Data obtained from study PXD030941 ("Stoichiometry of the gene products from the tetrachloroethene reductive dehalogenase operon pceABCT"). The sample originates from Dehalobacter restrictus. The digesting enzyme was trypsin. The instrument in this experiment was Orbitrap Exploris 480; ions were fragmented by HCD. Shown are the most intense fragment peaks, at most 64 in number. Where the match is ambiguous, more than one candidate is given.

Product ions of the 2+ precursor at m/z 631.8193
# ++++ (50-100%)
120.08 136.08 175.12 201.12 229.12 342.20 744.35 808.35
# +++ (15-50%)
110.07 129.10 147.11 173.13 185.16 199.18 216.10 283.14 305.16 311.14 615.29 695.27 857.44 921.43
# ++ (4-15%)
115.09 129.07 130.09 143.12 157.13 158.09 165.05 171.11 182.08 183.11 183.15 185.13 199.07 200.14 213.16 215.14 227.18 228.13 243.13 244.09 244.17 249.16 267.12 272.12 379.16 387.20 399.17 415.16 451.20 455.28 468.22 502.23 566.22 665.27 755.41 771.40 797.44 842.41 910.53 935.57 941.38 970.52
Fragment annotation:
y1 +R	175.12
y3 +EM[+15.9949]	451.20
y4 +D	566.22
y5 +E	695.27
y6 +L	808.35
y7 +I	921.43
b2 +DL	229.12
b3 +L	342.20
b4 +I	455.28
y1-NH3	158.09
y3-CH4SO	387.20
y4-CH4SO	502.23
y6-CH4SO	744.35
y7-CH4SO	857.44
y8-CH4SO	970.52
a2	201.12
Peptide call: DLLILEDEM[+15.9949]R (very strong, 99%)
Modifications: oxidation on M9 | Precursor error: +1.3 ppm | Bond coverage: 7 of 9 | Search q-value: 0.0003 | Organism: Dehalobacter restrictus